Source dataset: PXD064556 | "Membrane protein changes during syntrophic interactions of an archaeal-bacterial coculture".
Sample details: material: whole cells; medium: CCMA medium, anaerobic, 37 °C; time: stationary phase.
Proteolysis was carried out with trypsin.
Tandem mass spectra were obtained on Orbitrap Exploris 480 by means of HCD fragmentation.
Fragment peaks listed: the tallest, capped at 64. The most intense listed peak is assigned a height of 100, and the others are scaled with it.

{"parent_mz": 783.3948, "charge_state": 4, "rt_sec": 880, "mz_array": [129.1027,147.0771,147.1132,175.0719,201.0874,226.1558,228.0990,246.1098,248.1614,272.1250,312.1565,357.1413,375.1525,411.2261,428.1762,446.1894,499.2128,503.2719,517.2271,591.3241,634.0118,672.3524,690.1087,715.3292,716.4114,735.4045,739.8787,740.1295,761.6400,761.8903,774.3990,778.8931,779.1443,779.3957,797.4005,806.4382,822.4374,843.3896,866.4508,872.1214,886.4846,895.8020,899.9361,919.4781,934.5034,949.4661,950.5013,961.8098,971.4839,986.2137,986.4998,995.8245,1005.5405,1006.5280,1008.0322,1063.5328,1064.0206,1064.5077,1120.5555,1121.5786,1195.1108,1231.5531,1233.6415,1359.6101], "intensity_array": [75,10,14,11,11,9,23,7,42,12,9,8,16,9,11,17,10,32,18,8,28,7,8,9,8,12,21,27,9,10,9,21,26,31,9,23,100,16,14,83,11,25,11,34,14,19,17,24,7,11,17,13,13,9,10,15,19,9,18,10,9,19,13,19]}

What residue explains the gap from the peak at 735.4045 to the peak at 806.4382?
Peak-to-peak difference 71.0337; matches alanine (A), residue mass 71.0371.

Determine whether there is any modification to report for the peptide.
No modifications to list.

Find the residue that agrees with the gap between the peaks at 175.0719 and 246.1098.
Subtraction gives 71.0379, which matches the residue mass of alanine (A) (71.0371).

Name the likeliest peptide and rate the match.
#1 SSAEAAPKSDTADGAKPDVVIDAQATRTETK (99%)

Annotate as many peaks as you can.
- 129.1027: y1-H2O
- 147.0771: a2
- 147.1132: y1
- 175.0719: b2
- 201.0874: int(AE)
- 226.1558: int(PK)
- 228.0990: b3-H2O
- 246.1098: b3
- 248.1614: y2
- 272.1250: int(AEA)
- 312.1565: int(PDV)
- 357.1413: b4-H2O
- 375.1525: b4
- 411.2261: int(PDVV)
- 428.1762: b5-H2O
- 446.1894: b5
- 499.2128: b6-H2O
- 503.2719: y9^2
- 517.2271: b6
- 591.3241: y16^3
- 634.0118: y18^3
- 672.3524: y19^3
- 735.4045: y6
- 739.8787: y29^4
- 740.1295: y29^4 isotope
- 761.6400: y30^4
- 761.8903: y30^4 isotope
- 778.8931: prec-H2O^4
- 779.1443: prec-NH3^4
- 779.3957: prec-NH3^4 isotope
- 806.4382: y7
- 822.4374: y15^2
- 872.1214: y25^3
- 886.4846: y16^2
- 895.8020: y26^3
- 899.9361: b19^2
- 919.4781: y27^3
- 934.5034: y8
- 949.4661: b20^2
- 950.5013: y18^2
- 961.8098: b29^3
- 1005.5405: y9
- 1008.0322: y19^2
- 1063.5328: b22^2
- 1120.5555: y10
- 1195.1108: y23^2
- 1231.5531: b13
- 1233.6415: y11
- 1359.6101: b15